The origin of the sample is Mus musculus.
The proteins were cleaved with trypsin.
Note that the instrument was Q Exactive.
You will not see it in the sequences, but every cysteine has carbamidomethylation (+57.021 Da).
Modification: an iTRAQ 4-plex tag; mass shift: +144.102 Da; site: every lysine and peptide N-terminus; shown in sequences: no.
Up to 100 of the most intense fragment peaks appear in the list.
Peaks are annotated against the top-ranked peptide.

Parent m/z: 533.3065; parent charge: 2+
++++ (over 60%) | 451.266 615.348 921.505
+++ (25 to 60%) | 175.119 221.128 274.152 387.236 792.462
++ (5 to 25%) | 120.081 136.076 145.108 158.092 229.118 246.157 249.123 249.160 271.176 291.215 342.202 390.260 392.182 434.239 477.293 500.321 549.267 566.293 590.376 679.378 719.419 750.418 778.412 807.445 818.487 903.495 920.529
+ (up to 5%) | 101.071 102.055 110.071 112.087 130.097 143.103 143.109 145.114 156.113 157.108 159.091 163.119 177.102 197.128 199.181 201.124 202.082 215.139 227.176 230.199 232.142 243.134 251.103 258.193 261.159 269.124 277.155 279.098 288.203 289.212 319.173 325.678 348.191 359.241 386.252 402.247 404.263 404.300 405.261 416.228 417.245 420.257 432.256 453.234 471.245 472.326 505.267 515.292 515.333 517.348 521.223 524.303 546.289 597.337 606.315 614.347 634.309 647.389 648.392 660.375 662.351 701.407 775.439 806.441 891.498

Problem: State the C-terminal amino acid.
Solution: R (arginine).

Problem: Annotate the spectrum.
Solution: 175.119: y1 +R, 288.203: y2 +L, 451.266: y3 +Y, 566.293: y4 +D, 679.378: y5 +I, 792.462: y6 +L, 274.152: b1 +E, 387.236: b2 +L, 500.321: b3 +I, 615.348: b4 +D, 778.412: b5 +Y, 891.498: b6 +L, 157.108: y1-H2O, 158.092: y1-NH3, 271.176: y2-NH3, 434.239: y3-NH3, 549.267: y4-NH3, 662.351: y5-NH3, 775.439: y6-NH3, 597.337: b4-H2O, 246.157: a1, 359.241: a2, 472.326: a3, 750.418: a5, 524.303: p-H2O^2+, 199.181: LI-CO internal, 201.124: ID-CO internal, 227.176: LI internal, 229.118: ID internal, 249.160: YL-CO internal, 251.103: DY-CO internal, 277.155: YL internal, 279.098: DY internal, 342.202: LID internal, 392.182: IDY internal, 505.267: LIDY internal, 102.055: E immonium, 112.087: R-NH3 immonium, 136.076: Y immonium, 145.108: cleaved tag

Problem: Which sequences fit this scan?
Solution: ELIDYLR
How sure: firm, 99%

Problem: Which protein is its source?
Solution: Serine palmitoyltransferase 2 (Sptlc2, P97363), residues 391 to 397; number of other genes with the same peptide: 1.

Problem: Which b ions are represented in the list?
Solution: b1, b2, b3, b4, b5 and b6.

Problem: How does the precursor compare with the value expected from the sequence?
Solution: The theoretical value, m/z 533.3067, yields a relative error of -0.3 ppm.